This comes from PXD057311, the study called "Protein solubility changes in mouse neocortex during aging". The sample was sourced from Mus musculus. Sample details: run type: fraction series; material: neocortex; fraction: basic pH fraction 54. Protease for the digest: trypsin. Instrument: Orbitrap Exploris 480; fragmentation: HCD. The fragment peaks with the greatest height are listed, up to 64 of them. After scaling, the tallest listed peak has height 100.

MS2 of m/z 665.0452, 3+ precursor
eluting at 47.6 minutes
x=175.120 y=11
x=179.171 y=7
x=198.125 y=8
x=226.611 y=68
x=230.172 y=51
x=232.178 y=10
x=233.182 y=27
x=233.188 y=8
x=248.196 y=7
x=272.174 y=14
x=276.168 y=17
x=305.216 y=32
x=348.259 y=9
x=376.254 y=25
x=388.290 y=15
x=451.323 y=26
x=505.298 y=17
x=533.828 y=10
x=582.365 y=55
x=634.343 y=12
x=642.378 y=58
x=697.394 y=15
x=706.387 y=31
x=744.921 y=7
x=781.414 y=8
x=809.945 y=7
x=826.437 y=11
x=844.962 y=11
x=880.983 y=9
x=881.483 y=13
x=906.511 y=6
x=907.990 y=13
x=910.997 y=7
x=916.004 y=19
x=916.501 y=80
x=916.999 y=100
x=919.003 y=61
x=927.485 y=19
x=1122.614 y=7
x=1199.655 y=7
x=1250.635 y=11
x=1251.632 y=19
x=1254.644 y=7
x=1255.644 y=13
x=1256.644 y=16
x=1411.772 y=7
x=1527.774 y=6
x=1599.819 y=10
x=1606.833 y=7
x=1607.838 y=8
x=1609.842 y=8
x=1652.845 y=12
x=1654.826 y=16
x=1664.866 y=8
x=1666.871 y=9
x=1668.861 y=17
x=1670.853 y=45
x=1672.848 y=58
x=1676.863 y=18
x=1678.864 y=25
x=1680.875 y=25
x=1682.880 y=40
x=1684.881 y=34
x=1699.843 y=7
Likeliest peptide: [+304.2071]-AEEK[+304.2071]TEDMK[+304.2071] (prob. 0.99)
Modified residues: a TMTpro tag on the N-terminus, a TMTpro tag on K4 and a TMTpro tag on K9
Calculated monoisotopic mass: 1992.1019 Da
Matched intensity: 20%
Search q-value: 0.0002
Source protein: Syntaxin-binding protein 6 (Stxbp6, Q8R3T5)
Species: Mus musculus
Neutral mass: 1992.114 Da
Stretches of unproven order: none
Interpreted peaks:
x=175.120 y=11 <?>
x=179.171 y=7 <?>
x=198.125 y=8 <?>
x=226.611 y=68 <?>
x=230.172 y=51 <?>
x=232.178 y=10 <?>
x=233.182 y=27 <?>
x=233.188 y=8 <?>
x=248.196 y=7 <?>
x=272.174 y=14 <?>
x=276.168 y=17 <?>
x=305.216 y=32 <tag ion>
x=348.259 y=9 <a1>
x=376.254 y=25 <b1>
x=388.290 y=15 <?>
x=451.323 y=26 <y1>
x=505.298 y=17 <b2>
x=533.828 y=10 <b4(2+)>
x=582.365 y=55 <y2>
x=634.343 y=12 <b3>
x=642.378 y=58 <?>
x=697.394 y=15 <y3>
x=706.387 y=31 <b7(2+)>
x=744.921 y=7 <y7(2+)>
x=781.414 y=8 <?>
x=809.945 y=7 <?>
x=826.437 y=11 <y4>
x=844.962 y=11 <?>
x=880.983 y=9 <?>
x=881.483 y=13 <?>
x=906.511 y=6 <?>
x=907.990 y=13 <?>
x=910.997 y=7 <?>
x=916.004 y=19 <?>
x=916.501 y=80 <?>
x=916.999 y=100 <?>
x=919.003 y=61 <?>
x=927.485 y=19 <y5>
x=1122.614 y=7 <?>
x=1199.655 y=7 <?>
x=1250.635 y=11 <?>
x=1251.632 y=19 <?>
x=1254.644 y=7 <?>
x=1255.644 y=13 <?>
x=1256.644 y=16 <?>
x=1411.772 y=7 <b7>
x=1527.774 y=6 <?>
x=1599.819 y=10 <?>
x=1606.833 y=7 <?>
x=1607.838 y=8 <?>
x=1609.842 y=8 <?>
x=1652.845 y=12 <?>
x=1654.826 y=16 <?>
x=1664.866 y=8 <?>
x=1666.871 y=9 <?>
x=1668.861 y=17 <?>
x=1670.853 y=45 <?>
x=1672.848 y=58 <?>
x=1676.863 y=18 <?>
x=1678.864 y=25 <?>
x=1680.875 y=25 <?>
x=1682.880 y=40 <?>
x=1684.881 y=34 <?>
x=1699.843 y=7 <?>